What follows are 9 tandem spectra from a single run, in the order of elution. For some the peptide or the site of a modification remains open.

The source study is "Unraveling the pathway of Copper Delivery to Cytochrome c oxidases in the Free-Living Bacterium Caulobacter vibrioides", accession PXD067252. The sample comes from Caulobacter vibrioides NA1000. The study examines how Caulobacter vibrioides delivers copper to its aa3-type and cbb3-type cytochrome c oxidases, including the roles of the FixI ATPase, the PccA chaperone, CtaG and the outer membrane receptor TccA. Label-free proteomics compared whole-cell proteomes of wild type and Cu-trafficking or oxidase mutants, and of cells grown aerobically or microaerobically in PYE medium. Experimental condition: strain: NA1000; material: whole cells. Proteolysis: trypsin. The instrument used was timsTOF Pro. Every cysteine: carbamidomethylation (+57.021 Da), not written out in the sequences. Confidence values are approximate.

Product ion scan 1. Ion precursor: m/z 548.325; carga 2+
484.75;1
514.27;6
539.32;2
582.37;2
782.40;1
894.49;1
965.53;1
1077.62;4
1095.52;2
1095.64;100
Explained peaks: 514.27 y5 | 539.32 prec-H2O^2 | 582.37 b5 | 894.49 y8-NH3 | 965.53 y9-NH3 | 1095.64 prec
Likeliest peptide: IAIQRPAGNR (low)
Precursor neutral mass: 1094.635 Da

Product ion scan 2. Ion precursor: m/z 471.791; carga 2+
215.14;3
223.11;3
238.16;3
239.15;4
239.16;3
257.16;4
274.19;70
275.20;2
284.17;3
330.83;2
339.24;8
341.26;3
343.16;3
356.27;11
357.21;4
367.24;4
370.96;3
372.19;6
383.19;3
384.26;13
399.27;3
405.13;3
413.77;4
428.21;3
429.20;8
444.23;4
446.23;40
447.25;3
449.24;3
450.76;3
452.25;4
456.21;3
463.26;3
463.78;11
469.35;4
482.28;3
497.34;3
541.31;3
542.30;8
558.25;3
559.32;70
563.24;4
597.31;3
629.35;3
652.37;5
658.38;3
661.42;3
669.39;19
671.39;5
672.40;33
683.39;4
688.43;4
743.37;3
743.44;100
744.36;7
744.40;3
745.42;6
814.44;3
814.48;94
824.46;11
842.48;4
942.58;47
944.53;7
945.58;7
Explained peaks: 257.16 y2-NH3 | 274.19 y2 | 356.27 a4 | 367.24 b4-NH3 | 372.19 y3-NH3 | 384.26 b4 | 429.20 y4-NH3 | 446.23 y4 | 469.35 a5 | 497.34 b5 | 541.31 y5-H2O | 542.30 y5-NH3 | 559.32 y5 | 652.37 b7-NH3 | 669.39 b7 | 672.40 y6 | 743.44 y7 | 814.48 y8 | 942.58 prec
Likeliest peptide: KAALLGDVR (high)
Matched intensity: 75%
Backbone bonds with an ion: 6 of 8
Organism: Caulobacter vibrioides
Precursor neutral mass: 941.567 Da

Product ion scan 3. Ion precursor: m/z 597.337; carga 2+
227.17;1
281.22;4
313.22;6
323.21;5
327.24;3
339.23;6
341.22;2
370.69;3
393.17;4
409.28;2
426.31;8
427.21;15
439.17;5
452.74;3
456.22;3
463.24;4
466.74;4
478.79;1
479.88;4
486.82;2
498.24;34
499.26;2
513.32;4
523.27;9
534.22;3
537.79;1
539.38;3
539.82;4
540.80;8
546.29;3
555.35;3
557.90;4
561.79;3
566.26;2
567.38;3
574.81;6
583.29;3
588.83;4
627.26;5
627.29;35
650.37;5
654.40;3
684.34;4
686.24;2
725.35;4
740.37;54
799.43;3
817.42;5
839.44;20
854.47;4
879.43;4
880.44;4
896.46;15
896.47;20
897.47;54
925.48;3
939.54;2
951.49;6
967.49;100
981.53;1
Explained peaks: 227.17 b2 | 341.22 internal LAGV | 370.69 y6^2 | 427.21 y3 | 498.24 y4 | 540.80 y10^2 | 567.38 b6 | 588.83 prec-NH3^2 | 627.29 y5 | 740.37 y6 | 839.44 y7 | 879.43 y8-NH3 | 896.46 y8 | 967.49 y9
Likeliest peptide: LLAGVLEAHDR (high)
Matched intensity: 56%
Backbone bonds with an ion: 8 of 10
Organism: Caulobacter vibrioides
Precursor neutral mass: 1192.659 Da

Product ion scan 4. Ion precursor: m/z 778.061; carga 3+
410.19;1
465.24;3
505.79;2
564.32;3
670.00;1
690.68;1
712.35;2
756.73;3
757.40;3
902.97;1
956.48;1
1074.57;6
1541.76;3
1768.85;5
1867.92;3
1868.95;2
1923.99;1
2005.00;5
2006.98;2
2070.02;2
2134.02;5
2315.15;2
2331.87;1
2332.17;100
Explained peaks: 465.24 b4 | 564.32 b5 | 756.73 prec-CH4SO^3 | 1074.57 y9 | 1768.85 y15 | 1867.92 y16 | 1923.99 b17 | 2005.00 y17 | 2070.02 y18-CH4SO | 2134.02 y18 | 2332.17 prec
Likeliest peptide: VVEHVDITSYDARPIIDSM(ox)R (fairly high)
Matched intensity: 86%
Backbone bonds with an ion: 6 of 19
Organism: Caulobacter vibrioides
Precursor neutral mass: 2331.161 Da

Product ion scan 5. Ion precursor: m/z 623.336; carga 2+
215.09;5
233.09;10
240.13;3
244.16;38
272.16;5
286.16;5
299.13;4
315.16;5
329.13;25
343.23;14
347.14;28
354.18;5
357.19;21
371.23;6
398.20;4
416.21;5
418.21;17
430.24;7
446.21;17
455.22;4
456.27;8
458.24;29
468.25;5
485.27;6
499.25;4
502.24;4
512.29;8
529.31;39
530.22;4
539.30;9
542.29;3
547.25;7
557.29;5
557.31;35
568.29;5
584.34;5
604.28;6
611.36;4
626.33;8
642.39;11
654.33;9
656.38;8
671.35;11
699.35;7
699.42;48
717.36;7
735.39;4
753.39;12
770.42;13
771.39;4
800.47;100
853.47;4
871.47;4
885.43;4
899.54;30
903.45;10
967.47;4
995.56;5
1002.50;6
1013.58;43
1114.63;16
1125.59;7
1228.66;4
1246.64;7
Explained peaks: 215.09 b2-H2O | 233.09 b2 | 244.16 y2 | 272.16 internal TGI | 286.16 internal WV | 329.13 b3-H2O | 343.23 y3 | 347.14 b3 | 357.19 internal GIW | 371.23 internal VTGI | 416.21 internal TNVT | 418.21 a4 | 446.21 b4 | 458.24 internal TGIW | 512.29 y4-NH3 | 529.31 y4 | 530.22 b5-NH3 | 547.25 b5 | 604.28 b6 | 642.39 y5 | 699.35 b7-H2O | 699.42 y6 | 717.36 b7 | 800.47 y7 | 885.43 b8-H2O | 899.54 y8 | 903.45 b8 | 995.56 y9-H2O | 1002.50 b9 | 1013.58 y9 | 1114.63 y10
Likeliest peptide: MTNVTGIWVPK (high)
Matched intensity: 72%
Backbone bonds with an ion: 9 of 10
Organism: Caulobacter vibrioides
Precursor neutral mass: 1244.657 Da

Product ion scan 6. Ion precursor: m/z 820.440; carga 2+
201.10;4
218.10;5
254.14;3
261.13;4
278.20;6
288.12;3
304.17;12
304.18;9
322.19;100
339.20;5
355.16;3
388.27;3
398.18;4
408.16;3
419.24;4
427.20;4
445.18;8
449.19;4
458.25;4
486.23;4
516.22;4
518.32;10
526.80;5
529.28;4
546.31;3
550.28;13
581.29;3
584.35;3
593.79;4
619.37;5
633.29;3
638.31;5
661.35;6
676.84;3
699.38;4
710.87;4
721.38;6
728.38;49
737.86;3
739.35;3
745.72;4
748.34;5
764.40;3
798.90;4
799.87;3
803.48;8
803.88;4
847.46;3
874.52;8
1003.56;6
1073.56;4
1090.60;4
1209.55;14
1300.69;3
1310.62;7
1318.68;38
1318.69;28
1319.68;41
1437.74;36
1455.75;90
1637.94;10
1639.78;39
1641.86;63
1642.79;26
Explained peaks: 304.18 b3-H2O | 322.19 b3 | 419.24 b4 | 518.32 y4 | 550.28 b5 | 619.37 y5 | 676.84 b13^2 | 728.38 y13^2 | 748.34 b7-H2O | 803.48 y7 | 874.52 y8 | 1003.56 y9 | 1073.56 y10-NH3 | 1090.60 y10 | 1300.69 y12-H2O | 1318.69 y12 | 1319.68 y12+i | 1437.74 y13-H2O | 1455.75 y13
Likeliest peptide: IAHPMSEAALTMVLR (high)
Matched intensity: 54%
Backbone bonds with an ion: 10 of 14
Organism: Caulobacter vibrioides
Precursor neutral mass: 1638.865 Da

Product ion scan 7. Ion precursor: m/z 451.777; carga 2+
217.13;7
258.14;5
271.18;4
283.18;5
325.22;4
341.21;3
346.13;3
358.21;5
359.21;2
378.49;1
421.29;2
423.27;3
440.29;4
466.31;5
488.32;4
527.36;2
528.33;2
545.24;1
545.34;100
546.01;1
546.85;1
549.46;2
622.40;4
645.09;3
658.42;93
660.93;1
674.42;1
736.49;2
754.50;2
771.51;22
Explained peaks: 217.13 a2 | 258.14 internal GLS | 271.18 y2-NH3 | 358.21 b3 | 488.32 y4 | 528.33 b5 | 545.34 y5 | 658.42 y6 | 771.51 y7
Likeliest peptide: MLIGLSIR (high)
Matched intensity: 82%
Backbone bonds with an ion: 5 of 7
Organism: Caulobacter vibrioides
Precursor neutral mass: 901.539 Da

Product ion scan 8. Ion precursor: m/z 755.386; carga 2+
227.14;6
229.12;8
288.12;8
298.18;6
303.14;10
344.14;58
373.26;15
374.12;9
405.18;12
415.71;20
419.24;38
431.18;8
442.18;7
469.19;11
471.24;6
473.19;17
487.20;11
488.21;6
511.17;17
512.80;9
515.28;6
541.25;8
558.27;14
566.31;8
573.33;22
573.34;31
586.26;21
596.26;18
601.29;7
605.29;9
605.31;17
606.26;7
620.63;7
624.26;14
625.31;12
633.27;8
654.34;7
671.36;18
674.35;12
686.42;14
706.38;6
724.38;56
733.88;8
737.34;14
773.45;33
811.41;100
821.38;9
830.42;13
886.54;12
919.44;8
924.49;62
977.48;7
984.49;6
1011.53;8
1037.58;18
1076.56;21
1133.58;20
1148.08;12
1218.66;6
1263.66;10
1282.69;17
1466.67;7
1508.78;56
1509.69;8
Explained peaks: 229.12 b2 | 344.14 b3 | 374.12 internal EDE | 419.24 y3 | 471.24 internal DELL | 473.19 b4 | 487.20 internal EDEL | 558.27 a5 | 566.31 y4 | 586.26 b5 | 706.38 y6-H2O | 724.38 y6 | 811.41 y7 | 924.49 y8 | 1037.58 y9 | 1263.66 y11-H2O
Likeliest peptide: VEDELLSGTFPFR (high)
Matched intensity: 42%
Backbone bonds with an ion: 8 of 12
Organism: Caulobacter vibrioides
Precursor neutral mass: 1508.757 Da

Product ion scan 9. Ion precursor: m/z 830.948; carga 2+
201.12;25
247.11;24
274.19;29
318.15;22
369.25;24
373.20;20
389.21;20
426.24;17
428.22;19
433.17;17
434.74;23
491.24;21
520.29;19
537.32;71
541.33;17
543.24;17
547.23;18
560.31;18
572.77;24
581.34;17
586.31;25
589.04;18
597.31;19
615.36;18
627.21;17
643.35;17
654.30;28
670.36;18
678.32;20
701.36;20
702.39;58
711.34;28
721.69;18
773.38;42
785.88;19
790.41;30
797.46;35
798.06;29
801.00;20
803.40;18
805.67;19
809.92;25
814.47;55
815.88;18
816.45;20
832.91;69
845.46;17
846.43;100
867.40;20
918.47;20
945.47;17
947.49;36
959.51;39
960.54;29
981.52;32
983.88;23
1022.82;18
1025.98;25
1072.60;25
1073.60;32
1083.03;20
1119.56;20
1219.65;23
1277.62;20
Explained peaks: 201.12 b2 | 702.39 b7 | 797.46 b8-H2O | 846.43 y8 | 959.51 y9 | 1072.60 y10 | 1073.60 y10+i | 1219.65 y11
Likeliest peptide: VTAAVM(ox)IIGDEILSGR (fairly high)
Matched intensity: 20%
Backbone bonds with an ion: 5 of 15
Organism: Caulobacter vibrioides
Precursor neutral mass: 1659.881 Da